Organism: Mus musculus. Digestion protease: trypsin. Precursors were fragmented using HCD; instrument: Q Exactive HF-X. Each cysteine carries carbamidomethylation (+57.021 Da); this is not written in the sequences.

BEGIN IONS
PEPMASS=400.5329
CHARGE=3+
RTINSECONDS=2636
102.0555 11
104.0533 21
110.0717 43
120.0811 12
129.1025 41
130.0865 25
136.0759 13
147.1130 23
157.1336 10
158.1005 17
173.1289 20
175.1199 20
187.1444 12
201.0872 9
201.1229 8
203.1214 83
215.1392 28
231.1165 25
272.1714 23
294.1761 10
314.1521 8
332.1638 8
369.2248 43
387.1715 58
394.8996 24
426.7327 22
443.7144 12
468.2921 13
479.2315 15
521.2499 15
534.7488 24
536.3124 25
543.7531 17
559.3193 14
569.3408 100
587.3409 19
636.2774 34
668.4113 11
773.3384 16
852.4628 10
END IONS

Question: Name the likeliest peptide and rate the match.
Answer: LEALHDVCSR
Confidence: 0.99
Also possible: -

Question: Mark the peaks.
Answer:
175.1199  y1
521.2499  y4
636.2774  y5
773.3384  y6
387.1715  y6(2+)
443.7144  y7(2+)
479.2315  y8(2+)
543.7531  y9(2+)
534.7488  y9-H2O(2+)
215.1392  a2
102.0555  imm E
110.0717  imm H
Likely co-fragmented peptide: MVTVPPR/2 at m/z 400.23, with b2 231.1165, y2 272.1714, b3 332.1638, y3 369.2248, y4 468.2921, y5 569.3408, y6 668.4113